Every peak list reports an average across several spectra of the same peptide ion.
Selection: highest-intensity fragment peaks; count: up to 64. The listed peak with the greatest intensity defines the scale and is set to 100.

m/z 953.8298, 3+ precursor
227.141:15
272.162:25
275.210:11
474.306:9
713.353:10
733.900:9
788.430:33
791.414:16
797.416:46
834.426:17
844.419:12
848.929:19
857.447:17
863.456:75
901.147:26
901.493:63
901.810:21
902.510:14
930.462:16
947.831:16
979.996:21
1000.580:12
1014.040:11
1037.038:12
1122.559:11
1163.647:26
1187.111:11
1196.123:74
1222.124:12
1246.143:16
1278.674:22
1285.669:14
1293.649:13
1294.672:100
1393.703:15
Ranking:
1. SALPTPHEIRNHLDDYVIGQEQAKK [90%]
Calculated mass: 2858.4675 Da
From protein: ATP-dependent Clp protease ATP-binding subunit ClpX (clpX, P0A6H1)
Protein positions: 62-86
Organism: Escherichia coli
Ions assigned:
b3	272.162
y2	275.210
y4	474.306
b13++	733.900
y7	788.430
b14++	791.414
b15++	848.929
y22+++	863.456
y23+++	901.147
y23+++ M+1	901.493
b16++	930.462
parent-H2O+++	947.831
b17++	979.996
y9	1000.580
y17++	1014.040
y10	1163.647
y20-NH3++	1187.111
y21++	1246.143
y11	1278.674
y22-H2O++	1285.669
y22++	1294.672
y12	1393.703

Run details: Sample from Escherichia coli. Dissociation method: HCD.